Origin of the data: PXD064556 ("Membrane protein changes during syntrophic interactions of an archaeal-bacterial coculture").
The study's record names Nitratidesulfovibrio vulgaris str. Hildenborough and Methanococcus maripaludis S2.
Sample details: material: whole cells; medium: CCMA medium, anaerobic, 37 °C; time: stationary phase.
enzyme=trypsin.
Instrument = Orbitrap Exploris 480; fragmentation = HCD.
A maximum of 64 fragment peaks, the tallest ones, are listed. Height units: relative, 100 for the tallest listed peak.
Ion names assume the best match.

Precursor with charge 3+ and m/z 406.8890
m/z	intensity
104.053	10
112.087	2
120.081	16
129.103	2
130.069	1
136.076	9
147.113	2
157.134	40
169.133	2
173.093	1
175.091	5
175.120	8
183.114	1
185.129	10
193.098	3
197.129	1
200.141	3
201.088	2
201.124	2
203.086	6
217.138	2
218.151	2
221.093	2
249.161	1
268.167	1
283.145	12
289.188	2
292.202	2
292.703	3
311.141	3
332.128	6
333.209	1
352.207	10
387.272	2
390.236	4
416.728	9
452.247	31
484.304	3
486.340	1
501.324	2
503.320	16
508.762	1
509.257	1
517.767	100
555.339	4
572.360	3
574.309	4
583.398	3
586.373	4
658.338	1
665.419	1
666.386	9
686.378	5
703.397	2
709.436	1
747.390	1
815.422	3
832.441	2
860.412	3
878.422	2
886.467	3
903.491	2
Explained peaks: 175.120 (y1 +R) | 501.324 (y4 +AVR) | 572.360 (y5 +A) | 352.207 (y6(2+) +M) | 832.441 (y7 +E) | 416.728 (y7(2+)) | 903.491 (y8 +A) | 452.247 (y8(2+)) | 517.767 (y9(2+) +M) | 574.309 (y10(2+) +I) | 185.129 (b2 +AI) | 484.304 (y4-NH3) | 555.339 (y5-NH3) | 686.378 (y6-NH3) | 815.422 (y7-NH3) | 886.467 (y8-NH3) | 508.762 (y9-H2O(2+)) | 509.257 (y9-NH3(2+)) | 157.134 (a2) | 173.093 (int. AE-CO) | 175.091 (int. MA-CO) | 201.088 (int. AE) | 203.086 (int. MA) | 332.128 (int. MAE) | 104.053 (imm(M)) | 112.087 (imm(R-NH3))
Putative IDs:
1) AIMAEMAAVRR (99%)
Modifications: none | Theoretical neutral mass: 1217.6373 Da | Error: +6.5 ppm | Intensity explained: 69% | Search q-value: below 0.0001 | Source protein: Orotidine 5'-phosphate decarboxylase (pyrF, Q72DM8) | Protein positions: 225-235 | Protein's organism: Nitratidesulfovibrio vulgaris | Measured neutral mass: 1217.645 Da